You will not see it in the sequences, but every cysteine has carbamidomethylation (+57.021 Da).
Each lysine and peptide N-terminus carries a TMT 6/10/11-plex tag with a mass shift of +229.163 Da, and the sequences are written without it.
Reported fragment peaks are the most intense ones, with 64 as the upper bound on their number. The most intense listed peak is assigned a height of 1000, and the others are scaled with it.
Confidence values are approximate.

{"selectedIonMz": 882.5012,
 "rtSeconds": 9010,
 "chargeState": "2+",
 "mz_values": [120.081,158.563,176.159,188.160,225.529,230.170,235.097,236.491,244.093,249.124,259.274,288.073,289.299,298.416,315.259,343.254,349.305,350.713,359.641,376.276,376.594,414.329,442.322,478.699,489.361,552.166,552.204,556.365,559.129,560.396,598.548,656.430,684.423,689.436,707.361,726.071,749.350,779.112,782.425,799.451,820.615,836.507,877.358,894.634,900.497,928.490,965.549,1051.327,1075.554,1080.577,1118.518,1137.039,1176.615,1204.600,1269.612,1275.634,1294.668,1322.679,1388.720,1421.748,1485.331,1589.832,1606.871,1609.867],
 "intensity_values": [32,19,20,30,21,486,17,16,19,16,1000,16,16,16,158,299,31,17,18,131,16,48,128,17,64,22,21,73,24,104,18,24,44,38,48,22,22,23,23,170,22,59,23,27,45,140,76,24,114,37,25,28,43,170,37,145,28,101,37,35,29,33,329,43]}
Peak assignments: 120.081: F immonium, 230.170: whole tag, 244.093: internal-QD, 315.259: a1+, 343.254: b1+, 376.276: y1+, 414.329: a2+, 442.322: b2+, 489.361: y2+, 556.365: b3+, 560.396: y3+, 656.430: a4+, 684.423: b4+, 689.436: y4+, 782.425: b5-NH3+, 799.451: b5+, 836.507: y5+, 900.497: a6+, 928.490: b6+, 965.549: y6+, 1075.554: b7+, 1080.577: y7+, 1176.615: a8+, 1204.600: b8+, 1275.634: b9+, 1322.679: y9+, 1388.720: b10+, 1421.748: y10+
Matches:
1) LVNQDEFEALK: 0.99
Modifications: only the fixed ones
Molecular formula: C74[13C]8H132N16[15N]2O24
Precursor mass error: +0.4 ppm
Bond coverage: 10 of 10
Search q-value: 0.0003
Protein: Thioredoxin (MGAL_10B075704, A0A8B6HLR6)
Residues: 9-19
Observed mass: 1762.988 Da

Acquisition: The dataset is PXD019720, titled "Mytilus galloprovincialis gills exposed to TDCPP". This sample is of Mytilus galloprovincialis origin. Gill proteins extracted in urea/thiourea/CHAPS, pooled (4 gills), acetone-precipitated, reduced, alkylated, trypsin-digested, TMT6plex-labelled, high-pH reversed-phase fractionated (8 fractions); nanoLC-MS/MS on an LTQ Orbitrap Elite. The peptides result from digestion with trypsin. Instrument of acquisition: LTQ Orbitrap Elite.